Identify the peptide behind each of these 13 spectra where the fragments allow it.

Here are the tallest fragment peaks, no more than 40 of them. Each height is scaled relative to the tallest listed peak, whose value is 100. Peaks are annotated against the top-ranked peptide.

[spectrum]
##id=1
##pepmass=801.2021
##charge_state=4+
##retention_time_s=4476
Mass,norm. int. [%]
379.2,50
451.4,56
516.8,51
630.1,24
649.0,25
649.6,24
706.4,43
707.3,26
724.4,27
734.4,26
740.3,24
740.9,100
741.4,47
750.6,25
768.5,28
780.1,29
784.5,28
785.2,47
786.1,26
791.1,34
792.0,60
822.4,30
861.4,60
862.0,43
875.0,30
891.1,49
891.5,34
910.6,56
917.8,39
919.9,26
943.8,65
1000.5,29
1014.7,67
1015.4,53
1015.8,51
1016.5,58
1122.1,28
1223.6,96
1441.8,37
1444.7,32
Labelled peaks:
451.4,y1+
630.1,b10++
649.0,y10+++
724.4,y12+++
740.9,y7++
780.1,b12++
861.4,b13++
875.0,b18+++ or y17-H2O+++
891.1,y9++
Best hit: [TMTpro]-GEAAASQLILYHYPELK[TMTpro]EEK[TMTpro] - 90%
Elemental formula: C128[13C]21H236N28[15N]6O42
Precursor mass error: -3.4 ppm
Order taken from the database: G1-L8, P14-E19

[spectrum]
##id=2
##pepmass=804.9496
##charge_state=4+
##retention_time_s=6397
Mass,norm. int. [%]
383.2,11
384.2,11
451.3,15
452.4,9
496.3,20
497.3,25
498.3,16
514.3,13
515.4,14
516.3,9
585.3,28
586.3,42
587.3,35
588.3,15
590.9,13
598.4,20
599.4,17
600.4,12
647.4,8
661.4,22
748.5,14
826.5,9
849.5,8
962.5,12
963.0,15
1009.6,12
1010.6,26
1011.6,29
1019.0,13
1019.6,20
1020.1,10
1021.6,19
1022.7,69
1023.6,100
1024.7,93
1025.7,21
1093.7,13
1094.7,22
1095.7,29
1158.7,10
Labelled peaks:
451.3,y1+
590.9,y8++
647.4,y9++
661.4,y3+
748.5,y4+
826.5,y12++
849.5,b12++
963.0,b14++
1010.6,b6+
1019.0,b15++
Best hit: [TMTpro]-ESVNYLVSQQNMLLIPTSFSPLK[TMTpro] - 90%
Elemental formula: C134[13C]14H240N30[15N]4O42S
Precursor mass error: -2.1 ppm
Order taken from the database: E1-L6, V7-N11, P16-F19, P21-L22

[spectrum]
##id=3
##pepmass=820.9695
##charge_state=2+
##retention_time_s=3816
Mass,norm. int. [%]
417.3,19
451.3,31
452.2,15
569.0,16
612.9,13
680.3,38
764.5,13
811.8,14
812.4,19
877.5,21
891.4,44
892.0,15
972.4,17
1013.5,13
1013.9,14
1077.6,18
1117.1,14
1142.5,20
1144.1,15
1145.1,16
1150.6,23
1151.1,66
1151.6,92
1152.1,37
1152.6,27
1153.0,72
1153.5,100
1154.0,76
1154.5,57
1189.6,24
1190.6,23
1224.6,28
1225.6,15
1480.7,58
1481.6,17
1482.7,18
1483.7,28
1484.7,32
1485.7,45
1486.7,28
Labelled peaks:
451.3,y1+
764.5,y4+ or b4+
811.8,precursor-H2O++
877.5,y5+ or b5+
1077.6,b7+
Best hit: [TMTpro]-DNETLAELK[TMTpro] - 90%
Elemental formula: C59[13C]14H123N13[15N]4O24
Precursor mass error: -2.0 ppm
Order taken from the database: D1-E7

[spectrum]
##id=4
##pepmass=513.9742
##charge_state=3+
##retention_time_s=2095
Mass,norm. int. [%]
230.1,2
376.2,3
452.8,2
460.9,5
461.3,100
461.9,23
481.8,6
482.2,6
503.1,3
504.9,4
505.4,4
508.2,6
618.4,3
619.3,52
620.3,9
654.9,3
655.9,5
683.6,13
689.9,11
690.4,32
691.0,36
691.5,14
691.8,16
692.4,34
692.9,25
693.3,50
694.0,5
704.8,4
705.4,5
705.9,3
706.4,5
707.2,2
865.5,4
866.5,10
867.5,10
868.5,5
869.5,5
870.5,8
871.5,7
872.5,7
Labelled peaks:
376.2,b1+
461.3,y5++
619.3,b4+
620.3,b4+ 13C
683.6,b8++
706.4,b5+
707.2,b5+ 13C
Best hit: [TMTpro]-AAGDSNLK[TMTpro]R - 90%
Elemental formula: C53[13C]14H116N16[15N]4O20
Precursor mass error: -1.2 ppm
Order taken from the database: A2-D4, N6-K8

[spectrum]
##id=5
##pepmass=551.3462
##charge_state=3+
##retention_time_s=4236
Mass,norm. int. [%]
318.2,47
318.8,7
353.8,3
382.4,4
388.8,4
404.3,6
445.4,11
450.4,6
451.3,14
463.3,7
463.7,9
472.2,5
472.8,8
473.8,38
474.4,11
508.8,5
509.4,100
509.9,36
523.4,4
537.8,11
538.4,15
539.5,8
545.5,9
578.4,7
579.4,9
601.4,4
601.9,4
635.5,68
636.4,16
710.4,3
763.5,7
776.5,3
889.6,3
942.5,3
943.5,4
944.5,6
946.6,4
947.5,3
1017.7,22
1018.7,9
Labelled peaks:
318.2,y3++
353.8,y4++
382.4,y5++
388.8,b5++
404.3,b1+
445.4,b6++
451.3,y1+
473.8,b7++
509.4,b8++
538.4,y2+
545.5,precursor-H2O+++
601.4,b10++
635.5,y3+
636.4,y3+ 13C
763.5,y5+
776.5,b5+
889.6,b6+
946.6,b7+
1017.7,b8+
1018.7,b8+ 13C
Best hit: [TMTpro]-VTASLLGAPSK[TMTpro] - 99%
Elemental formula: C62[13C]14H132N14[15N]4O21
Precursor mass error: +0.1 ppm
Order taken from the database: T2-L5

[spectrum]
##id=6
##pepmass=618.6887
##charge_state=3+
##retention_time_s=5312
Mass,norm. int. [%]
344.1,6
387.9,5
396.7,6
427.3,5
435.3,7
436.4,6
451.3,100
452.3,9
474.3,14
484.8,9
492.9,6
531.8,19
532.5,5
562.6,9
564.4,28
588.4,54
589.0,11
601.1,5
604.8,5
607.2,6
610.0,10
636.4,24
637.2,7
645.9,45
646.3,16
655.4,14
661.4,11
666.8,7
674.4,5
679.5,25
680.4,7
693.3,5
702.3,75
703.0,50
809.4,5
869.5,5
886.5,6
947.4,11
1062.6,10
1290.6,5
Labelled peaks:
396.7,y4++
451.3,y1+
452.3,y1+ 13C
474.3,b6++
531.8,b7++
564.4,y2+
588.4,b8++
601.1,y8-H2O++
610.0,y8++
636.4,b3+
637.2,b3+ 13C
645.9,b9++
661.4,y3-H2O+
679.5,y3+
680.4,y3+ 13C
693.3,b10-H2O++
702.3,b10++
947.4,b6+
1062.6,b7+
1290.6,b9+
Best hit: [TMTpro]-MSLPDVDLDLK[TMTpro] - 99%
Elemental formula: C70[13C]14H142N14[15N]4O25S
Precursor mass error: -1.2 ppm
Order taken from the database: M1-L3, P4-V6

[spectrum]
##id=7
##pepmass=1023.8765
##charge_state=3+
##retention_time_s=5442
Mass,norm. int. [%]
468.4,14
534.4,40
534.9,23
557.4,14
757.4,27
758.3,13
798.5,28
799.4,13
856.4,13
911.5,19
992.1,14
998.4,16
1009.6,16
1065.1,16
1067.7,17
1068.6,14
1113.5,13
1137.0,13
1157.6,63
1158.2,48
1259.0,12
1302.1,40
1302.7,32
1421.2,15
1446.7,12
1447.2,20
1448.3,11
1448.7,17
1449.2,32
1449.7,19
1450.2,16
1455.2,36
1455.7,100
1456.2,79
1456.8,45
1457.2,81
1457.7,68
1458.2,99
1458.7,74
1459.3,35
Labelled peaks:
468.4,b1+
534.4,y16+++ or y10++
557.4,b7++
757.4,b4+
758.3,b4+ 13C
798.5,y8+
799.4,y8+ 13C
856.4,b5+
911.5,y9+
1067.7,y10+
1068.6,y10+ 13C
1113.5,b7+
1137.0,b18++
1302.1,y25++
1448.7,b25++
Best hit: [TMTpro]-YSSDVQEMILSSATADRIPIAVSGVR - 90%
Elemental formula: C126[13C]7H222N34[15N]2O44S
Precursor mass error: -2.0 ppm
Order taken from the database: S2-D4, Q6-E7, M8-D16, P19-V25

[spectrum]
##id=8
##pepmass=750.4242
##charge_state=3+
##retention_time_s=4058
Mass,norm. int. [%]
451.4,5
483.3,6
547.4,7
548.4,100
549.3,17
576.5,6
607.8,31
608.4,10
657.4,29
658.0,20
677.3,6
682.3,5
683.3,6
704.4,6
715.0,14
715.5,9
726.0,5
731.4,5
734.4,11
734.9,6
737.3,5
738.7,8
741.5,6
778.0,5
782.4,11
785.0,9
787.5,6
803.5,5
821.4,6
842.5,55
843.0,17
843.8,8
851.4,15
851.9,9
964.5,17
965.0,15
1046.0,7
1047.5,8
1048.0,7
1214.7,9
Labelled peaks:
451.4,y1+
483.3,b5+
548.4,y2+
549.3,y2+ 13C
607.8,b9++
657.4,b10++
677.3,y3+
683.3,b7+
715.0,b11++
734.4,y8++ or b12-H2O++
778.0,b13-H2O++
782.4,b8+
803.5,y5-H2O+
821.4,y5+
842.5,b14-H2O++
851.4,b14++
1214.7,b9+
Best hit: [Acetyl]-AAVQAAEVK[TMTpro]VDGSEPK[TMTpro] - 99%
Elemental formula: C86[13C]14H167N21[15N]4O32
Precursor mass error: -2.3 ppm
Order taken from the database: A1-A5, A6-E7, G12-S13

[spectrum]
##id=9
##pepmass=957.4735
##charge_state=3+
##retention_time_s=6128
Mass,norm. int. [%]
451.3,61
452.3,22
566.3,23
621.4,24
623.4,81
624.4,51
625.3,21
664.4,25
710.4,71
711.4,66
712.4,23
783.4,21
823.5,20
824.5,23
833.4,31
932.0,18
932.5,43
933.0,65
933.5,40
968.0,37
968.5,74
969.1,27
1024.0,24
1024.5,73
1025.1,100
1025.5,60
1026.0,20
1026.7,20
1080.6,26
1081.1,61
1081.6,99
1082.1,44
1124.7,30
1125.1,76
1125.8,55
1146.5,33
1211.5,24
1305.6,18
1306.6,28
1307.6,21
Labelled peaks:
451.3,y1+
621.4,y3+
783.4,y12++
1125.8,b16++
1305.6,b7+
Best hit: [TMTpro]-FTGYWWC[Carbamidomethyl]PTASWEGSEGLK[TMTpro] - 90%
Elemental formula: C122[13C]14H190N26[15N]4O36S
Precursor mass error: -1.5 ppm
Order taken from the database: F1-C7, P8-E16, G17-L18

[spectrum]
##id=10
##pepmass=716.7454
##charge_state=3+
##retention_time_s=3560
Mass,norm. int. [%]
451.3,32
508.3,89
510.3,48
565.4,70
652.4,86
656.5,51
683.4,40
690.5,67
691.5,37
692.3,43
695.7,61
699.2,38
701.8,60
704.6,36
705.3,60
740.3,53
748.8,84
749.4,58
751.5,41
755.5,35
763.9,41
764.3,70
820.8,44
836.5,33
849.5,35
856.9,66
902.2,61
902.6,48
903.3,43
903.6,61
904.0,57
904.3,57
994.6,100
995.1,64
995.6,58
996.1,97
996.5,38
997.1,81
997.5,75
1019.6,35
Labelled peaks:
451.3,y1+
508.3,y2+
510.3,y8++
565.4,b9++
652.4,y4+
701.8,y12++
748.8,b13++
751.5,y5+
849.5,b16++
1019.6,y8+
Best hit: [TMTpro]-GATVLPANTPGNVGSGK[TMTpro] - 90%
Elemental formula: C81[13C]14H160N22[15N]4O29
Precursor mass error: -2.4 ppm
Order taken from the database: G1-L5, P6-T9, P10-N12, G14-S15

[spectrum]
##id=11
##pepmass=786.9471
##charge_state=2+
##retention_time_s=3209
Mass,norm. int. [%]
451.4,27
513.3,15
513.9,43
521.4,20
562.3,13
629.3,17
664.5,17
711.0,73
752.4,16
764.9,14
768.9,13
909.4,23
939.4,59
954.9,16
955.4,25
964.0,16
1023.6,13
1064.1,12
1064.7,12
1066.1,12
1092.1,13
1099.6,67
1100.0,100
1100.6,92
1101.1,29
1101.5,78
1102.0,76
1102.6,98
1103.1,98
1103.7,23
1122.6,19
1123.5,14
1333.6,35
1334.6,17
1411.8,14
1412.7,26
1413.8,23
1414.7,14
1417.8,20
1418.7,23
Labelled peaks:
451.4,y1+
664.5,y3+
909.4,b5+
1023.6,b6+
1122.6,b7+
1123.5,b7+ 13C
Best hit: [TMTpro]-TC[Carbamidomethyl]TLENVK[TMTpro] - 60%

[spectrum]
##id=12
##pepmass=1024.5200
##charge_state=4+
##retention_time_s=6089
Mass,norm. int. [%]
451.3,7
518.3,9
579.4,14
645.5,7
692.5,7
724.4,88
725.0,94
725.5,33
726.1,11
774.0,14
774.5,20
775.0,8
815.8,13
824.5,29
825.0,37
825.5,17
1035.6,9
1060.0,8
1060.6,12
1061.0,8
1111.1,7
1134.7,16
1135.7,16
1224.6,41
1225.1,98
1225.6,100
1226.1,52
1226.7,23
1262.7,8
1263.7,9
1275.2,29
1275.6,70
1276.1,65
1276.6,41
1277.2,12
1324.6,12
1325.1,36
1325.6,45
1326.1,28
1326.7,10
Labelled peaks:
451.3,y1+
518.3,b6++
579.4,y2+
645.5,b3+
692.5,y3+
774.0,b12++
774.5,b4-H2O+
824.5,b13++
1035.6,b6+
1060.0,y15++
1134.7,b7+
1224.6,y18++
1262.7,b9+
1275.2,y19++
1325.1,y20++
Best hit: [TMTpro]-VLQFNEVGANAVTPMTPENFTSC[Carbamidomethyl]GFMQQIQK[TMTpro] - 90%
Elemental formula: C168[13C]14H286N42[15N]4O54S3
Precursor mass error: -1.3 ppm
Order taken from the database: V1-Q3, F4-E6, G8-A9, N10-A11, P14-T16, P17-Q28

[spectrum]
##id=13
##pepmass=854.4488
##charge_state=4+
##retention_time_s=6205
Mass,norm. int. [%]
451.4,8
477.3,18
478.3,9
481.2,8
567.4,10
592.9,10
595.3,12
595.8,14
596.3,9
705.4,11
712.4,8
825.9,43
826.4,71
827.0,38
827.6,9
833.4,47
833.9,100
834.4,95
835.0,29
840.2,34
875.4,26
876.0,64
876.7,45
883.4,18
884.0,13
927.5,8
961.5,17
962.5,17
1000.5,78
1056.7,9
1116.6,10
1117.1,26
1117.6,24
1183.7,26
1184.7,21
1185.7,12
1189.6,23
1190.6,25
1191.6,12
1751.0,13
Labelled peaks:
481.2,y8++
595.3,y10++
705.4,b9++
712.4,b3+
825.9,b11++
833.9,y16++
883.4,y17++
927.5,b5+
961.5,y8+
1116.6,y21++
1183.7,b7+
1184.7,b7+ 13C
1189.6,y10+
Best hit: [TMTpro]-LFFSQQQPEQLVPGPGPAPMPSDFQVLR - 90%
Elemental formula: C151[13C]7H241N37[15N]2O43S
Precursor mass error: -3.1 ppm
Order taken from the database: L1-F3, S4-Q5, P8-E9, Q10-L11, P13-A18, P19-M20, P21-R28

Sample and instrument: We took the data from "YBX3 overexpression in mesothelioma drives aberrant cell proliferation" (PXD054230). Biological source: Homo sapiens. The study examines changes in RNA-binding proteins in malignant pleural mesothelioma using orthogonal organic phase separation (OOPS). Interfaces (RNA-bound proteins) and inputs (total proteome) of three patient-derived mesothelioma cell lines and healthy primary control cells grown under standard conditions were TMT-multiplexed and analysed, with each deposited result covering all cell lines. The sample: material: cultured cells; mixed conditions: mesothelioma patient-derived cell lines 7T, 8T, 13T and healthy primary control cells. Proteolysis was carried out with trypsin. Fragmentation by CID; spectra measured on Orbitrap Fusion Lumos. The fragment scans are low resolution (about ±0.5 m/z).